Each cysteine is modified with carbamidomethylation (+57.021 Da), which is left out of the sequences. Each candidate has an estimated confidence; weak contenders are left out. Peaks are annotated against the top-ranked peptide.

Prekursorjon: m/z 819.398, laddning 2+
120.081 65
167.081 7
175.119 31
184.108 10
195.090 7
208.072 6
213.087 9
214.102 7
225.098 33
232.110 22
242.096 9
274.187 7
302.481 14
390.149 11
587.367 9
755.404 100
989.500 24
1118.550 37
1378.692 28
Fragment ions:
120.08: immonium F
175.12: y(1)
232.11: a(2)
242.10: b(2)-H2O
390.15: b(3)-NH3
587.37: y(4)
989.50: y(8)
1118.55: y(9)
1378.69: y(11)
Interpretation: QMFLETEGDLWLR (highly likely)
Mods: none; Molecular formula: C74H112N18O22S; Theoretical neutral mass: 1636.7919 Da; Explained intensity: 54%; Bonds covered: 5 of 12

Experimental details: The analysed material came from Microbacterium sp. Sample details: strain: HG3. enzyme=trypsin. Run on Q Exactive HF.